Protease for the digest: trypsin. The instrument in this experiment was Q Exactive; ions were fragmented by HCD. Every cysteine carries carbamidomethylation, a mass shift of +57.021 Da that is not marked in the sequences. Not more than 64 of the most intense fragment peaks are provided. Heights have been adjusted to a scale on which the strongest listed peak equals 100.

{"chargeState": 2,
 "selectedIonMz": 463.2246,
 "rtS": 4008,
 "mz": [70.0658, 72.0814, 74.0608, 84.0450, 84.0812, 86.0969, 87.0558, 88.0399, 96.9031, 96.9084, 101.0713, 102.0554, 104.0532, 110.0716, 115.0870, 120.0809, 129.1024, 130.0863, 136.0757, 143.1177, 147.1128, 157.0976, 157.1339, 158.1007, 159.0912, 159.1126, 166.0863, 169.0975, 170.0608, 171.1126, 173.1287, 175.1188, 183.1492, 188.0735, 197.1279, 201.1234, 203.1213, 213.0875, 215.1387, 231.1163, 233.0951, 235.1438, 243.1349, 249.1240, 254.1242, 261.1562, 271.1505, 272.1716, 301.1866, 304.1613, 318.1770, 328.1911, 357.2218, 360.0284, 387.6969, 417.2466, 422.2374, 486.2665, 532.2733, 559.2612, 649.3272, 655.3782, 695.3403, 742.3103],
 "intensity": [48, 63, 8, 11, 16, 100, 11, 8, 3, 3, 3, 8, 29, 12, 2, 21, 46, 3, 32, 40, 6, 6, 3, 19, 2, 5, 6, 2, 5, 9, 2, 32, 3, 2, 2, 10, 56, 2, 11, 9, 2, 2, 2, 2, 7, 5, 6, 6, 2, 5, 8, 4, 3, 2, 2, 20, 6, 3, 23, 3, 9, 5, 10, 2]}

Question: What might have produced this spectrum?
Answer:
1. MVYDVGGGK	high, 99%

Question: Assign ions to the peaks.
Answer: {"V immonium": 72.0814, "K-NH3 immonium": 84.0812, "D immonium": 88.0399, "M immonium": 104.0532, "y1-H2O": 129.1024, "y1-NH3": 130.0863, "Y immonium": 136.0757, "y1": 147.1128, "a2": 203.1213, "b2": 231.1163, "y3": 261.1562, "y4": 318.1770, "y5": 417.2466, "y6": 532.2733, "y7": 695.3403}

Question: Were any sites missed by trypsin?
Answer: No.

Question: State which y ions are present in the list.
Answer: y1, y3, y4, y5, y6 and y7.

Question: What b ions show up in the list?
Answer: b2.